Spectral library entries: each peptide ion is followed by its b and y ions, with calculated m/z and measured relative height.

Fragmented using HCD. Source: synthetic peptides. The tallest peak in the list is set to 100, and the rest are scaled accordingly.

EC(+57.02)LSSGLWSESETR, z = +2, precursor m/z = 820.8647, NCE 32
(175.1190 13) y1+
(276.1666 28) y2+
(290.0805 62) b2+
(403.1646 11) b3+
(405.2092 8) y3+
(490.1966 3) b4+
(492.2412 29) y4+
(621.2839 17) y5+
(634.2501 3) b6+
(708.3159 68) y6+
(747.3342 3) b7+
(894.3952 95) y7+
(1007.4792 23) y8+
(1064.5007 57) y9+
(1151.5327 65) y10+
(1238.5648 100) y11+
(1351.6488 43) y12+

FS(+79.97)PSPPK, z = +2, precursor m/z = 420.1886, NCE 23
(147.1128 14) y1+
(244.1656 13) y2+
(263.1552 13) y5++
(315.0740 73) b2+
(341.2183 71) y3+
(428.2504 12) y4+
(499.1588 3) b4+
(525.3031 100) y5+
(692.3015 26) y6+

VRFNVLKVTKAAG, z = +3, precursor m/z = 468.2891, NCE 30
(147.0764 26) y2+
(218.1135 3) y3+
(259.1477 8) b4++
(308.6819 4) b5++
(337.7134 16) y7++
(346.2085 14) y4+
(394.2554 6) y8++
(447.2562 31) y5+
(478.8056 14) b8++
(517.2881 49) b4+
(529.3295 8) b9++
(546.3246 35) y6+
(574.3453 3) y11++
(593.3770 13) b10++
(616.3566 100) b5+
(628.8955 14) b11++
(674.4196 45) y7+
(729.4406 55) b6+
(787.5036 3) y8+
(857.5356 10) b7+
(956.6040 2) b8+

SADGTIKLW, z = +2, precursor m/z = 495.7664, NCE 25
(159.0764 72) b2+
(205.0972 26) y1+
(274.1034 30) b3+
(318.1812 14) y2+
(331.1248 4) b4+
(416.7318 3) y7++
(432.1725 5) b5+
(446.2762 20) y3+
(452.2504 3) y8++
(545.2566 5) b6+
(559.3602 23) y4+
(660.4079 13) y5+
(673.3515 4) b7+
(717.4294 39) y6+
(786.4356 26) b8+
(832.4564 100) y7+
(903.4935 4) y8+

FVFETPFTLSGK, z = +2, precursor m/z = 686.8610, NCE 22
(204.1343 4) y2+
(247.1441 90) b2+
(291.1663 9) y3+
(394.2125 15) b3+
(404.2504 3) y4+
(425.7371 3) y8++
(505.2980 3) y5+
(523.2551 15) b4+
(563.7926 48) y10++
(613.3268 4) y11++
(624.3028 16) b5+
(652.3665 1) y6+
(749.4192 59) y7+
(850.4669 39) y8+
(979.5095 28) y9+
(1082.5557 2) b9+
(1126.5779 100) y10+
(1169.5878 1) b10+
(1225.6464 2) y11+

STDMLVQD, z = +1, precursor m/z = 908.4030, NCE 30
(262.1034 26) y2+
(304.1139 100) b3+
(361.1718 14) y3+
(435.1544 59) b4+
(548.2385 62) b5+
(647.3069 13) b6+

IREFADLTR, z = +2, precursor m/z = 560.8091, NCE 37
(175.1190 63) y1+
(270.1924 13) b2+
(276.1666 7) y2+
(366.6874 4) b6++
(389.2507 91) y3+
(399.2350 7) b3+
(473.7533 3) b8++
(504.2776 18) y4+
(546.3035 4) b4+
(575.3148 14) y5+
(617.3406 7) b5+
(722.3832 21) y6+
(732.3675 100) b6+
(845.4516 14) b7+
(851.4258 34) y7+
(946.4993 5) b8+

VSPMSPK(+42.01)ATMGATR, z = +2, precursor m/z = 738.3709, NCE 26
(175.1190 1) y1+
(187.1077 2) b2+
(276.1666 1) y2+
(284.1605 1) b3+
(404.2252 3) y4+
(415.2010 2) b4+
(487.7580 25) y9++
(502.2330 3) b5+
(531.2740 19) y10++
(535.2657 3) y5+
(596.7943 1) y11++
(636.3134 19) y6+
(645.3207 100) y12++
(688.8367 12) y13++
(707.3505 7) y7+
(877.4560 3) y8+
(974.5088 51) y9+
(1061.5408 31) y10+
(1192.5813 5) y11+
(1289.6340 6) y12+

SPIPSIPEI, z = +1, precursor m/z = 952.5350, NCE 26
(185.0921 3) b2+
(298.1761 30) b3+
(358.1973 56) y3+
(395.2289 8) b4+
(471.2813 7) y4+
(482.2609 14) b5+
(595.3450 100) b6+
(655.3661 71) y6+
(692.3978 2) b7+
(768.4502 6) y7+
(821.4404 5) b8+